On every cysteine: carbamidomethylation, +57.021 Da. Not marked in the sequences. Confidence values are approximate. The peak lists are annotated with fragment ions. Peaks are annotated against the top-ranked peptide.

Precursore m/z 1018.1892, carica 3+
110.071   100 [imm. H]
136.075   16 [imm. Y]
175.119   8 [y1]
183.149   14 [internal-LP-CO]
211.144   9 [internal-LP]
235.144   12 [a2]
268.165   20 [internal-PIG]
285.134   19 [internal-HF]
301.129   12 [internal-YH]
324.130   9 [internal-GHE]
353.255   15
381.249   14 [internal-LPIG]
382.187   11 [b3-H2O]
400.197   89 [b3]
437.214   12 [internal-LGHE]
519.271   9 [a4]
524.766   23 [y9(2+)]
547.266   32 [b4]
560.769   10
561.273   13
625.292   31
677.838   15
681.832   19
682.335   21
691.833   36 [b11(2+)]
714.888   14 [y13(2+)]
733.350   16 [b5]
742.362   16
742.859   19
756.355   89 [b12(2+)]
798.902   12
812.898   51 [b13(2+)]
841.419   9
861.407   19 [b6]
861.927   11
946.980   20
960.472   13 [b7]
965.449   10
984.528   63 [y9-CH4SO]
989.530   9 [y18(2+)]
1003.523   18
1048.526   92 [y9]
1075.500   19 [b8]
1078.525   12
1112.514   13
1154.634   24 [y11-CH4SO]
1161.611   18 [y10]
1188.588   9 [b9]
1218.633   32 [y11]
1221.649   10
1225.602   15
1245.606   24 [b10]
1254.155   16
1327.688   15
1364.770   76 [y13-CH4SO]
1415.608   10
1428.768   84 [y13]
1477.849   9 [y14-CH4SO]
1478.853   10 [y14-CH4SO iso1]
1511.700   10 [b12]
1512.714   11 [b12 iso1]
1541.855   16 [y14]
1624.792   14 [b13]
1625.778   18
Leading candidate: VYHFWQVDLGHELPIGLPNIM(ox)MAVTR (0.50); else VYHFWQVDLGHELPIGLPNIMM(ox)AVTR (0.45)
Measured neutral mass: 3051.546 Da

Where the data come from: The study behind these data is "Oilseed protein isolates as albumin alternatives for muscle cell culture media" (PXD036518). Protease for the digest: trypsin. Recorded with HCD fragmentation (instrument: Orbitrap Exploris 480).